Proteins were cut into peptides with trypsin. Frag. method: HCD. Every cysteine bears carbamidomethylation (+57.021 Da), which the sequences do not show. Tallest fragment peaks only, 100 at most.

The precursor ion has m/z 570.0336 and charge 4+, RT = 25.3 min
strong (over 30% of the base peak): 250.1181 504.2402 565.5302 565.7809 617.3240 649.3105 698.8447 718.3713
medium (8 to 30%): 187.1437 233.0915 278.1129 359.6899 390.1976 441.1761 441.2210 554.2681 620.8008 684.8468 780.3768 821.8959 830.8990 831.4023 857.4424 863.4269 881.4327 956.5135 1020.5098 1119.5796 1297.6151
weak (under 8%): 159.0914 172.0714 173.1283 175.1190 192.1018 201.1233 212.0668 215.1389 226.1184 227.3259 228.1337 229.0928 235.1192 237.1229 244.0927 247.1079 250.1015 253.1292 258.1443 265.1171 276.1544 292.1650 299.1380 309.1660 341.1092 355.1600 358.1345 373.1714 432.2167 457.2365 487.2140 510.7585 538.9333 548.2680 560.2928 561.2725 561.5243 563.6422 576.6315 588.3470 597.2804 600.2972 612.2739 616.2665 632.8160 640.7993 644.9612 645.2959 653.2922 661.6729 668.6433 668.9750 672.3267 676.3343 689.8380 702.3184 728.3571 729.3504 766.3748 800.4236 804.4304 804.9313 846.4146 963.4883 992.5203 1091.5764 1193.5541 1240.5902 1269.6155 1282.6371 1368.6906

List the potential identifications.
NYYKLRTEGDGVYTLNNEK - secure, 99%

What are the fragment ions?
276.1544 y2 | 390.1976 y3 | 504.2402 y4 | 617.3240 y5 | 309.1660 y5++ | 718.3713 y6 | 359.6899 y6++ | 881.4327 y7 | 441.2210 y7++ | 278.1129 b2 | 441.1761 b3 | 1240.5902 b10 | 620.8008 b10++ | 1297.6151 b11 | 649.3105 b11++ | 698.8447 b12++ | 780.3768 b13++ | 830.8990 b14++ | 554.2681 b14+++ | 258.1443 y2-H2O | 373.1714 y3-NH3 | 487.2140 y4-NH3 | 600.2972 y5-NH3 | 863.4269 y7-H2O | 432.2167 y7-H2O++ | 846.4146 y15-NH3++ | 640.7993 b11-NH3++ | 689.8380 b12-H2O++ | 821.8959 b14-H2O++ | 250.1181 a2 | 1269.6155 a11 | 565.5302 p-H2O++++ | 565.7809 p-NH3++++ | 187.1437 internal-TL-CO | 215.1389 internal-TL | 228.1337 internal-LN | 229.0928 internal-NN | 237.1229 internal-YT-CO | 244.0927 internal-NE | 247.1079 internal-YT-H2O | 265.1171 internal-YT | 292.1650 internal-YK | 358.1345 internal-NNE | 831.4023 b14++ iso1

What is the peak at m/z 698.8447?
The ion b12++ gives the peak at m/z 698.8447; it corresponds to the first 12 residues (NYYKLRTEGDGV), charge 2+.

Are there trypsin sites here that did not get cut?
The count is 2, after K4 and R6.

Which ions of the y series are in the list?
y2, y3, y4, y5, y6 and y7.